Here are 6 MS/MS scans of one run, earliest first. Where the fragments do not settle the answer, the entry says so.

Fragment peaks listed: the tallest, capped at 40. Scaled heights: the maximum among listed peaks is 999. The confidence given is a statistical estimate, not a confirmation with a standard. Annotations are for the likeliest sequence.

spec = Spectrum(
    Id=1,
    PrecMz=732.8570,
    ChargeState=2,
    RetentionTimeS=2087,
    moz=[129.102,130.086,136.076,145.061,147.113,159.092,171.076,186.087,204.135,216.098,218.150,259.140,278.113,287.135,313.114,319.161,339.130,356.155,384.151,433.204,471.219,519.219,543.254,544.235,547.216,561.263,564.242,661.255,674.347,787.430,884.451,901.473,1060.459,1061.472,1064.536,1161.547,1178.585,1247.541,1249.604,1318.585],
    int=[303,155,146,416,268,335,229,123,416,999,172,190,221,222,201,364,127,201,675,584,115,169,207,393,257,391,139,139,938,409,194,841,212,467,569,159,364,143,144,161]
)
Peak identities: 147.113 -> y(1), 218.150 -> y(2), 561.263 -> y(10)^2, 1060.459 -> b(9), 129.102 -> y(1)-H2O, 130.086 -> y(1)-NH3, 159.092 -> immonium W
Matches:
1. RWGVDSTEEWAK at M+1 (50%)

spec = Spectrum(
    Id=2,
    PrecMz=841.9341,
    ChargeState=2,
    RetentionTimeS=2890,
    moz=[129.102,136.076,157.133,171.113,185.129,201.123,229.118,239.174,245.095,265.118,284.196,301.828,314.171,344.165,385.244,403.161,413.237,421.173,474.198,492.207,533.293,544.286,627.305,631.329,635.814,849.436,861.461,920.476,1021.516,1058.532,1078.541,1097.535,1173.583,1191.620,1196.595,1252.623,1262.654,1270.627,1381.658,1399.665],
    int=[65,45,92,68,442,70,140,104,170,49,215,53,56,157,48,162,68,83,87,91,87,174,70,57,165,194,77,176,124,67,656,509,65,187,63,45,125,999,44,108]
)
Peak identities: 533.293 -> y(5), 861.461 -> y(9), 1058.532 -> y(11), 1173.583 -> y(12), 1270.627 -> y(13), 635.814 -> y(13)^2, 1399.665 -> y(14), 185.129 -> b(2), 284.196 -> b(3), 413.237 -> b(4), 129.102 -> y(1)-H2O, 1252.623 -> y(13)-H2O, 627.305 -> y(13)-NH3^2, 1381.658 -> y(14)-H2O, 157.133 -> a(2), 385.244 -> a(4), 171.113 -> int(AV), 201.123 -> int(SL), 229.118 -> int(VE)
Matches:
1. IAVEPDNT[-18.0106]GTAVSLADK (20%)
2. IAVEPD[-18.0106]NTGTAVSLADK (20%)

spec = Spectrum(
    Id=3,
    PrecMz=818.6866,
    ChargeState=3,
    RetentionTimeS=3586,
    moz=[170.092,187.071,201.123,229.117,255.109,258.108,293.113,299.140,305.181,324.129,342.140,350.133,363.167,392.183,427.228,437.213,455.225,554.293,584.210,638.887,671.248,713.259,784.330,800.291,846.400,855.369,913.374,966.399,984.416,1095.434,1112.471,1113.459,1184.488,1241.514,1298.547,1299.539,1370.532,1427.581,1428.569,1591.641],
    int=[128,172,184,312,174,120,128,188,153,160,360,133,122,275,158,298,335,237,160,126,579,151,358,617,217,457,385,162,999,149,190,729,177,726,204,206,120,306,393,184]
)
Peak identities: 305.181 -> y(3), 713.259 -> y(4), 800.291 -> y(5), 913.374 -> y(6), 984.416 -> y(7), 1113.459 -> y(8), 1184.488 -> y(9), 1241.514 -> y(10), 1427.581 -> y(12), 966.399 -> y(7)-H2O, 1095.434 -> y(8)-H2O, 255.109 -> b(4)-H2O, 342.140 -> b(5)-H2O, 455.225 -> b(6)-H2O, 554.293 -> b(7)-H2O, 846.400 -> b(9)-H2O, 187.071 -> int(GE), 201.123 -> int(SI), 229.117 -> int(VE), 258.108 -> int(EGA), 293.113 -> int(EY), 350.133 -> int(YGE), 392.183 -> int(VEY)
Matches:
1. GGTGSIVEYYGEGAEALSC[+305.0682]TGK (40%)

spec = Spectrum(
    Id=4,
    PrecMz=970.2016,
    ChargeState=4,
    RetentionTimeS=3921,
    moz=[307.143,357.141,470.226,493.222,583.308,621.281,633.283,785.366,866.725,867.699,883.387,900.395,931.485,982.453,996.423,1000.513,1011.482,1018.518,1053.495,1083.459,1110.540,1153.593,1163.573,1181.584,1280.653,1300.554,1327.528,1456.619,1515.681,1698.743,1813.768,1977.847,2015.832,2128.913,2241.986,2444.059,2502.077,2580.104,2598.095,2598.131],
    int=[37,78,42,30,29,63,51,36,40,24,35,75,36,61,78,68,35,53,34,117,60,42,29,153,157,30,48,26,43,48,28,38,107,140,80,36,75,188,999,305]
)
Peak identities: 307.143 -> y(2), 493.222 -> y(3), 621.281 -> y(4), 996.423 -> y(7), 1083.459 -> y(8), 1327.528 -> y(10), 1698.743 -> y(14), 1813.768 -> y(15), 2015.832 -> y(17), 2128.913 -> y(18), 2241.986 -> y(19), 2444.059 -> y(21), 2598.131 -> y(23), 931.485 -> b(9), 1018.518 -> b(10), 1181.584 -> b(11), 1280.653 -> b(12), 2580.104 -> y(23)-H2O, 1000.513 -> b(10)-H2O, 1163.573 -> b(11)-H2O, 1153.593 -> a(11), 357.141 -> int(PGSD), 470.226 -> int(PGSDI), 583.308 -> int(PGSDIL), 633.283 -> int(PGSYVE)
Matches:
1. VAKPGSYVESYVPGSDILSDN[+0.9840]GSVKEDSPYDQWC[+57.0215]K (90%)
Precursor mass error: +2.5 ppm
Bonds covered: 16 of 34
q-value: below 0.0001
Order not fixed by the main ion series: V1-E9, P13-G14, S15-D16, S19-D20, G22-K25, E26-D27, P29-D31, C34-K35

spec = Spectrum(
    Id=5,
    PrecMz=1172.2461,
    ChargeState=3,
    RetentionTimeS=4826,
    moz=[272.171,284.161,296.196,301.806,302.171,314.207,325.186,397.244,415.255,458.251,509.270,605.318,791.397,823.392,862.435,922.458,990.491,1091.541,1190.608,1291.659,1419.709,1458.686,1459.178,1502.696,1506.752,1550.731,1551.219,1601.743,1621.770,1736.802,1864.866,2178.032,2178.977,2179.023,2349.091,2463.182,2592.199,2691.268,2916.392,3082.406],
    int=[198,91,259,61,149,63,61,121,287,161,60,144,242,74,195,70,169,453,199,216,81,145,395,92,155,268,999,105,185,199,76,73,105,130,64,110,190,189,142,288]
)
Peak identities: 272.171 -> y(2), 458.251 -> y(3), 605.318 -> y(4), 791.397 -> y(5), 862.435 -> y(6), 990.491 -> y(7), 1091.541 -> y(8), 1190.608 -> y(9), 1291.659 -> y(10), 1419.709 -> y(11), 1506.752 -> y(12), 1621.770 -> y(13), 1736.802 -> y(14), 2179.023 -> y(18), 2463.182 -> y(21), 2592.199 -> y(22), 2691.268 -> y(23), 2916.392 -> y(25), 1458.686 -> y(25)^2, 1550.731 -> y(27)^2, 314.207 -> b(3), 415.255 -> b(4), 296.196 -> b(3)-H2O, 397.244 -> b(4)-H2O, 284.161 -> int(SIT-H2O), 302.171 -> int(SIT), 325.186 -> int(PQV), 509.270 -> int(PSPQV), 1459.178 -> y(25)^2 iso1
Matches:
1. LSITPSPQVENAVAENKDDSQTVTQAWFWPR (75%)

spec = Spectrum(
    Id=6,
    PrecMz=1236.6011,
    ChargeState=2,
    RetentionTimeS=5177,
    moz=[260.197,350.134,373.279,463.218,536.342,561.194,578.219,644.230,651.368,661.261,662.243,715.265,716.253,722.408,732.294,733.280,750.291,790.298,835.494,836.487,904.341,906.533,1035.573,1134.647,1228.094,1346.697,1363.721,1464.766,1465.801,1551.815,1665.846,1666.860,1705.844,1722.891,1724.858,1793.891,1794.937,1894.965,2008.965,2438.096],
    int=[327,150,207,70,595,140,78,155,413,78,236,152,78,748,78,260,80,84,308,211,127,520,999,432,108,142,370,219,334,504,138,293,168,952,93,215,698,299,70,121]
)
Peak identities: 260.197 -> y(2), 373.279 -> y(3), 536.342 -> y(4), 651.368 -> y(5), 722.408 -> y(6), 835.494 -> y(7), 906.533 -> y(8), 1035.573 -> y(9), 1134.647 -> y(10), 1363.721 -> y(12), 1464.766 -> y(13), 1551.815 -> y(14), 1665.846 -> y(15), 1722.891 -> y(16), 1894.965 -> y(18), 350.134 -> b(3), 578.219 -> b(5), 750.291 -> b(7), 1346.697 -> y(12)-NH3, 1705.844 -> y(16)-NH3, 561.194 -> b(5)-NH3, 661.261 -> b(6)-H2O, 662.243 -> b(6)-NH3, 732.294 -> b(7)-H2O, 733.280 -> b(7)-NH3, 790.298 -> b(8)-NH3, 904.341 -> b(9)-NH3, 1228.094 -> precursor-NH3^2, 463.218 -> int(LADY)
Matches:
1. YGENNTAGNSTQTVEALADYLIK (99%)
Precursor mass error: +2.4 ppm
Bonds covered: 16 of 22
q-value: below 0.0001
Order not fixed by the main ion series: Y1-E3, T6-A7, Q12-T13, I22-K23

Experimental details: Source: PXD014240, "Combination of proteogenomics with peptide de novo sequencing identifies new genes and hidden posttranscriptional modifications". The analysed material came from Sordaria macrospora. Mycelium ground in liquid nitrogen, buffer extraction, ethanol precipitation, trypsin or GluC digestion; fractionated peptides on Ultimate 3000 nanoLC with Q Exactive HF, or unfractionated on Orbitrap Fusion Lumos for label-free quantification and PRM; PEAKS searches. Sample details: strain: R19027 (wild type); genotype: wild type; genome: PRJNA391581; material: mycelium; time: 7 days; medium: BMM liquid medium; method: trypsin digestion, pH 8. Digestion enzyme: trypsin.